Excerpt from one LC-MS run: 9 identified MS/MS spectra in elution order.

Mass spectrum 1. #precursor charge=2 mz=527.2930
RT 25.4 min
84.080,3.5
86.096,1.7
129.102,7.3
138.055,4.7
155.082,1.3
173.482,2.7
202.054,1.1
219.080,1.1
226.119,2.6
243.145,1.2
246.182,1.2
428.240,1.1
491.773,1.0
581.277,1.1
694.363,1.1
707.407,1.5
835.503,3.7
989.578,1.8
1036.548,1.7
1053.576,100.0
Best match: AM(ox)KAYINKV
Est. probability: 0.90
Competing matches: none
Error: +2.5 ppm; Bonds covered: 6 of 8; Source protein: Acyl-CoA-binding protein (DBI, P07108); Residues: 70-78
Fragment matches: 246.182 is y2; 707.407 is y6; 835.503 is y7; 491.773 is y8++; 219.080 is b2; 581.277 is b5; 694.363 is b6; 155.082 is b2-CH4SO; 1053.576 is prec; 84.080 is immonium K-NH3; 86.096 is immonium L/I

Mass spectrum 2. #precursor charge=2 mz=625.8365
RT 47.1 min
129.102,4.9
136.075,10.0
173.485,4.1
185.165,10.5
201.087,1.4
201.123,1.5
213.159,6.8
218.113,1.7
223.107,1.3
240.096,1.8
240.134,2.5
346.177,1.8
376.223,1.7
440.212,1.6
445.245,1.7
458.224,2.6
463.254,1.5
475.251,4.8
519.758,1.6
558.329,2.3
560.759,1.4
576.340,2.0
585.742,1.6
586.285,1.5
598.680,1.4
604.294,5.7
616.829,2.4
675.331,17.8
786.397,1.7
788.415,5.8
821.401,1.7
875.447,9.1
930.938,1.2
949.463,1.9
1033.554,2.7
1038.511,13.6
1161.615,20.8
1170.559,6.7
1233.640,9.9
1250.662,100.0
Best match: VIYSLAEDTIQ-(amid)
Est. probability: 0.99
Competing matches: none
Error: +2.4 ppm; Bonds covered: 6 of 10; Source protein: Protocadherin gamma-A9 (PCDHGA9, Q9Y5G4); Residues: 487-497
Fragment matches: 475.251 is y4; 604.294 is y5; 675.331 is y6; 788.415 is y7; 875.447 is y8; 1038.511 is y9; 213.159 is b2; 376.223 is b3; 463.254 is b4; 576.340 is b5; 458.224 is y4-NH3; 586.285 is y5-H2O; 445.245 is b4-H2O; 558.329 is b5-H2O; 185.165 is a2; 616.829 is prec-H2O++; 1250.662 is prec; 136.075 is immonium Y

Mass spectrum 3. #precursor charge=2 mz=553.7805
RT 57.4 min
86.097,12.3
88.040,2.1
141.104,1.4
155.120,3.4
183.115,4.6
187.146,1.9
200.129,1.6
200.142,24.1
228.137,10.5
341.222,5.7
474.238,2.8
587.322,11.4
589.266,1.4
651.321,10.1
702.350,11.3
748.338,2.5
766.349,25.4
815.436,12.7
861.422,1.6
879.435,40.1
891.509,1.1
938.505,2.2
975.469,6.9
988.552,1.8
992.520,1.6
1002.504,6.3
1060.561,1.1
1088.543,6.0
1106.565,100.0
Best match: NLLDSRM(ox)EI
Est. probability: 0.99
Competing matches: none
Error: +2.4 ppm; Bonds covered: 5 of 8; Source protein: Laminin subunit beta-1 (LAMB1, P07942); Residues: 246-254
Fragment matches: 651.321 is y5; 766.349 is y6; 879.435 is y7; 992.520 is y8; 228.137 is b2; 341.222 is b3; 975.469 is b8; 587.322 is y5-CH4SO; 702.350 is y6-CH4SO; 748.338 is y6-H2O; 815.436 is y7-CH4SO; 861.422 is y7-H2O; 200.142 is a2; 1106.565 is prec; 86.097 is immonium L/I; 88.040 is immonium D

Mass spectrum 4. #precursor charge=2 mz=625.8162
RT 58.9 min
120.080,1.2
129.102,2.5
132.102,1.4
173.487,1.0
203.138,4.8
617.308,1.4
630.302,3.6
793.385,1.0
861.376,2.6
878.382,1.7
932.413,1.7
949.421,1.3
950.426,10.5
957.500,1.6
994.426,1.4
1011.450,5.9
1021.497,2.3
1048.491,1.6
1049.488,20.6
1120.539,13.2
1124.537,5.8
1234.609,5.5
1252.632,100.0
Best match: RLMNDM(ox)TAVAL
Est. probability: 0.90
Competing matches: none
Error: +1.6 ppm; Bonds covered: 5 of 10; Source protein: Heat shock protein 105 kDa (HSPH1, Q92598); Residues: 169-179
Fragment matches: 132.102 is y1; 203.138 is y2; 630.302 is b5; 878.382 is b7; 949.421 is b8; 1048.491 is b9

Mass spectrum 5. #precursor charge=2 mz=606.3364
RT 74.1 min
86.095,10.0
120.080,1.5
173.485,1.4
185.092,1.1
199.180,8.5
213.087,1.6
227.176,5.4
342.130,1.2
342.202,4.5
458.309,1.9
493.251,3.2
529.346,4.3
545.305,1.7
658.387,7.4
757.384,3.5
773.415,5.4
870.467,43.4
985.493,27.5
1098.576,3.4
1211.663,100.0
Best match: ILDPDEAGLRL
Est. probability: 0.99
Competing matches: none
Error: +2.1 ppm; Bonds covered: 7 of 10; Source protein: Peroxisomal targeting signal 2 receptor (PEX7, O00628); Residues: 50-60
Fragment matches: 458.309 is y4; 529.346 is y5; 658.387 is y6; 773.415 is y7; 870.467 is y8; 985.493 is y9; 493.251 is y9++; 1098.576 is y10; 227.176 is b2; 342.202 is b3; 199.180 is a2; 1211.663 is prec; 185.092 is internal DP-CO; 213.087 is internal DP; 342.130 is internal PDE; 86.095 is immonium L/I

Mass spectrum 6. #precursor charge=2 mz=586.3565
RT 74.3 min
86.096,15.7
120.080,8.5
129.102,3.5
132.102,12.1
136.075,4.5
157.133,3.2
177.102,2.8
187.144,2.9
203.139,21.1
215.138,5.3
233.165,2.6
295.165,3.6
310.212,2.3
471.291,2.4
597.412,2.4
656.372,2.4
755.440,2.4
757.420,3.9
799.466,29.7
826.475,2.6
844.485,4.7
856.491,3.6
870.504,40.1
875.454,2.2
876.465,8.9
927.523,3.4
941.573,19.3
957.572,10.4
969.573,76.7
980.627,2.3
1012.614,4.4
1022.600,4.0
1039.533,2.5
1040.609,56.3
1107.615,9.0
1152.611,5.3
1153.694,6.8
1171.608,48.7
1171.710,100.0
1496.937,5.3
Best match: LTLIRSDAVAL
Est. probability: 0.99
Competing matches: none
Error: +1.0 ppm; Bonds covered: 7 of 10; Source protein: Peroxisomal acyl-coenzyme A oxidase 1 (ACOX1, Q15067); Residues: 596-606
Fragment matches: 132.102 is y1; 203.139 is y2; 844.485 is y8; 957.572 is y9; 215.138 is b2; 597.412 is b5; 799.466 is b7; 870.504 is b8; 969.573 is b9; 1040.609 is b10; 826.475 is y8-H2O; 310.212 is b3-H2O; 1022.600 is b10-H2O; 187.144 is a2; 941.573 is a9; 1012.614 is a10; 1171.710 is prec; 86.096 is immonium L/I

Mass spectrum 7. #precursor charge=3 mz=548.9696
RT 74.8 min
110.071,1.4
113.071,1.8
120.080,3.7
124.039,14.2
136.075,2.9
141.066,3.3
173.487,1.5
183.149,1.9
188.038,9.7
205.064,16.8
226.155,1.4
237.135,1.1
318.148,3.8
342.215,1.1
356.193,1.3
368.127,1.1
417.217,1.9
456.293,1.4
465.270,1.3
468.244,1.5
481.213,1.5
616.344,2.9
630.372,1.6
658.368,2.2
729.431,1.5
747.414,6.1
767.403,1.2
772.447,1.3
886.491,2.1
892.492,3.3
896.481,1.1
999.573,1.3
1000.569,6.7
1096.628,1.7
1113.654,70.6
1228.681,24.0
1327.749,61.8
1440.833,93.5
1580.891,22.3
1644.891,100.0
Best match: GM(ox)IVDPLRSGFPRAL
Est. probability: 0.90
Competing matches: none
Error: +3.2 ppm; Bonds covered: 6 of 14; Source protein: Proteasome inhibitor PI31 subunit (PSMF1, Q92530); Residues: 207-221
Fragment matches: 456.293 is y4; 747.414 is y7; 1113.654 is y10; 1228.681 is y11; 1327.749 is y12; 1440.833 is y13; 205.064 is b2; 318.148 is b3; 417.217 is b4; 342.215 is y3-NH3; 886.491 is y8-NH3; 999.573 is y9-NH3; 1096.628 is y10-NH3; 141.066 is b2-CH4SO; 468.244 is b5-CH4SO; 1644.891 is prec; 658.368 is internal PLRSGF; 120.080 is immonium F

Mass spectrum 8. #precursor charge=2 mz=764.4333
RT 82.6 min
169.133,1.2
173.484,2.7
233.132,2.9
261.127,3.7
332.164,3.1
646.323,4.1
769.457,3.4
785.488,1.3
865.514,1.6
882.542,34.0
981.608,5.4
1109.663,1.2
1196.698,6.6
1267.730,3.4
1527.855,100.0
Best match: M(ox)IALKPVLQAWLE
Est. probability: 0.90
Competing matches: none
Error: -0.7 ppm; Bonds covered: 5 of 12; Source protein: POU domain, class 4, transcription factor 3 (POU4F3, Q15319); Residues: 241-253
Fragment matches: 646.323 is y5; 1196.698 is y10; 261.127 is b2; 332.164 is b3; 769.457 is b7; 882.542 is b8; 1267.730 is b11; 865.514 is b8-NH3; 233.132 is a2; 1527.855 is prec

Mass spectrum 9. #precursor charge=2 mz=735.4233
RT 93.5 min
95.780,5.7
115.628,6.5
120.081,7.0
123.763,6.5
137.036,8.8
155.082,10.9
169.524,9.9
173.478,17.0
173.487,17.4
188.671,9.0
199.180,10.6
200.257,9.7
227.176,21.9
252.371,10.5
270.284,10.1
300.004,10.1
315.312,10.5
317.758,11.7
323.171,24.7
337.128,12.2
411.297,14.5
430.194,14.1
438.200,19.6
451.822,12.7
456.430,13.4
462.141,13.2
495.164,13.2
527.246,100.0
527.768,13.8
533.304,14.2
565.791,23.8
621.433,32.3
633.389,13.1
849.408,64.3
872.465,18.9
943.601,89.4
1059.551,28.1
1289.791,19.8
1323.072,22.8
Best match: LLLAPLPPGAPPGADA
Est. probability: 0.90
Competing matches: none
Error: +2.1 ppm; Bonds covered: 5 of 15; Source protein: Procollagen galactosyltransferase 1 (COLGALT1, Q8NBJ5); Residues: 21-36
Fragment matches: 430.194 is y5; 527.246 is y6; 849.408 is y10; 1059.551 is y12; 227.176 is b2; 411.297 is b4; 621.433 is b6; 943.601 is b10; 199.180 is a2; 155.082 is internal PG; 323.171 is internal PPGA; 438.200 is internal PPGAD

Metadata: Source species: Homo sapiens. Recorded for this sample: run type: fraction series; strain: SK-N-MC expressing HLA-A*02:01; material: cells; health: Ewing sarcoma; treatment: untreated; extract: HLA class I peptides (bb7.2 immunoprecipitation); fraction: 5. These are peptides measured without any protease digest. Instrument of acquisition: Orbitrap Fusion.